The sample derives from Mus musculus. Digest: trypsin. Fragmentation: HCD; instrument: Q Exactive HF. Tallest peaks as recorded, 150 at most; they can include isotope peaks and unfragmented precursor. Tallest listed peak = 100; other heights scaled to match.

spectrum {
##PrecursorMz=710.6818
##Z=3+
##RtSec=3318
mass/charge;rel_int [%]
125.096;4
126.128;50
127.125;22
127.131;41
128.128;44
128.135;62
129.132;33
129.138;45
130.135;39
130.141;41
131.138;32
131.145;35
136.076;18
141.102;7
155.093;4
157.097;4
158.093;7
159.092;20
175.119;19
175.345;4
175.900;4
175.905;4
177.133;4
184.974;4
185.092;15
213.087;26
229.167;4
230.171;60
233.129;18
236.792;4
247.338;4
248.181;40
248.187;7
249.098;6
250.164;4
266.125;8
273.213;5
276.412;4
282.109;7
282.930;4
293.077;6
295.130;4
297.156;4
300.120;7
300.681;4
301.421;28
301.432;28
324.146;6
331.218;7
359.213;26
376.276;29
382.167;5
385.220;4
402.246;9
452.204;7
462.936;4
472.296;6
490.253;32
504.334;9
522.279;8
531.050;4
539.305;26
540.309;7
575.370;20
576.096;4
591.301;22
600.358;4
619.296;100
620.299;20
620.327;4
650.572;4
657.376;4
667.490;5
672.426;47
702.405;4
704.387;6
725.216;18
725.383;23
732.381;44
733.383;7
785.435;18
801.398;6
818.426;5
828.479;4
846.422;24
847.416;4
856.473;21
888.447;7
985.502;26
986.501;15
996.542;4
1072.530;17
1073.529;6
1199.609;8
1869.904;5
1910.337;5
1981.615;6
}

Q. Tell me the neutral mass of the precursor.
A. Computed: 2129.024 Da. Method: (m/z − 1.00728) × 3.

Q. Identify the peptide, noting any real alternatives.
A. [+229.1629]-EMELNPDSPYWHQVR (prob. 99%)

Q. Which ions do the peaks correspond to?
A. reporter (126.128), reporter (127.125), reporter (127.131), reporter (128.128), reporter (128.135), reporter (129.132), reporter (129.138), reporter (130.135), reporter (130.141), reporter (131.138), reporter (131.145), imm. Y (136.076), SP-CO internal (157.097), y1-NH3 (158.093), imm. W (159.092), y1 (175.119), SP internal (185.092), PD internal (213.087), tag ion (230.171), HQ internal (266.125), PDS-H2O internal (282.109), PDS internal (300.120), WH internal (324.146), a1 (331.218), b1 (359.213), y3-NH3 (385.220), y3 (402.246), WHQ internal (452.204), b2 (490.253), y4-NH3 (522.279), y4 (539.305), y4 M+1 (540.309), a3 (591.301), b3 (619.296), b3 M+1 (620.299), a4 (704.387), y5 (725.383), b4 (732.381), b4 M+1 (733.383), a5 (818.426), b5 (846.422), y6 (888.447), y7 (985.502), y7 M+1 (986.501), y8 (1072.530), y8 M+1 (1073.529)